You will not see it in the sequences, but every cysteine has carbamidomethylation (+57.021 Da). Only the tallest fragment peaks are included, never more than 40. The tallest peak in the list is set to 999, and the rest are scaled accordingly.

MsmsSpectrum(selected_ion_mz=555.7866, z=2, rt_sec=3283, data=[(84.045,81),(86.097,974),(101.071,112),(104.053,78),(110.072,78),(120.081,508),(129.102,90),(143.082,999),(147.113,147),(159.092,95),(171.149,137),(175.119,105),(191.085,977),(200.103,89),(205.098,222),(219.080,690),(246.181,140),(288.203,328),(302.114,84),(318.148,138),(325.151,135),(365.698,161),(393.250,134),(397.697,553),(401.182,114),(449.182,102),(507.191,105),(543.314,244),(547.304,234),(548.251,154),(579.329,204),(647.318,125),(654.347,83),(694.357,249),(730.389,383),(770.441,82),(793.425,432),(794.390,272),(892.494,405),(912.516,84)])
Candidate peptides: {"SMVVDWFVK": 0.99}
PTMs: none
Elemental formula: C53H79N11O13S
Monoisotopic mass: 1109.5580 Da
Share of listed intensity explained: 46%
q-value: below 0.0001
Source protein: Protein HflC (hflC1, Q0K970)
Annotated peaks: 147.113 = y1, 246.181 = y2, 393.250 = y3, 579.329 = y4, 694.357 = y5, 793.425 = y6, 892.494 = y7, 219.080 = b2, 318.148 = b3, 129.102 = y1-18, 191.085 = a2, 302.114 = DW internal, 401.182 = VDW internal, 449.182 = DWF internal, 548.251 = VDWF internal, 104.053 = imm M, 120.081 = imm F, 159.092 = imm W

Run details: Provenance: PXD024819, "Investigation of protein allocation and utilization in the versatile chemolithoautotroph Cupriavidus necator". The origin of the sample is Cupriavidus necator H16. Experimental condition: strain: H16 (DSM 428); genome: GCA_000009285.2; material: whole cells; setting: chemostat steady state; medium: minimal medium, ammonium limitation (fructose carbon source); dilution rate: 0.25 per hour. enzyme=trypsin. MS2 spectra: HCD, acquired on Q Exactive HF.